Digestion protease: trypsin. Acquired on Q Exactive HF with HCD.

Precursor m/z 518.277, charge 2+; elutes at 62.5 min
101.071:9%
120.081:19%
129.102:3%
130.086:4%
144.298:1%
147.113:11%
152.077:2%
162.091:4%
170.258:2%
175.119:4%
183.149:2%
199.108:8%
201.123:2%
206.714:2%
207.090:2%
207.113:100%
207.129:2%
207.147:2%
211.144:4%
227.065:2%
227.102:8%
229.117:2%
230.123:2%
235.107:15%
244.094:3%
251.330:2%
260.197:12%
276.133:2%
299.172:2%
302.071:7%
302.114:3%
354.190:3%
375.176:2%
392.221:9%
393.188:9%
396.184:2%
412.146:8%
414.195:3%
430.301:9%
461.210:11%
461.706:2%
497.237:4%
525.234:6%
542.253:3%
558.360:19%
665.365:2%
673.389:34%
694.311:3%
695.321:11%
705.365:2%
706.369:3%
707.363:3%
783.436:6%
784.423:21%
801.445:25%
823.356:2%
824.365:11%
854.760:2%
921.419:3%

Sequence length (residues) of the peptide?
Length: 10 residues.

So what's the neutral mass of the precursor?
Multiplying (m/z − 1.00728) by 2 gives a neutral mass of 1034.539 Da.

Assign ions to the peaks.
a2 207.113 | y7 673.389 | y8 801.445 | y8-NH3 784.423 | Imm-F 120.081 | y6 558.360 | b2 235.107 | y2 260.197 | y1 147.113 | y8-H2O^2+ 392.221 | y4 430.301 | Imm-Q 101.071 | y8-H2O 783.436 | y1-NH3 130.086 | internal QD 244.094 | y1-H2O 129.102 | internal FQ 276.133 | internal GAGL 299.172

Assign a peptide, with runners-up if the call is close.
SFQDGAGLIK (firm, 99%)

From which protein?
Xanthine phosphoribosyltransferase (xpt, A0A3S6QMK0, Liquorilactobacillus hordei), residues 157 to 166.

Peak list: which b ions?
b2.

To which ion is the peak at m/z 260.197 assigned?
m/z 260.197, ion y2, the last 2 residues (IK), charge 1+.

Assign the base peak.
Ion: a2. m/z: 207.113. Corresponds to the first 2 residues (SF), charge 1+, minus CO.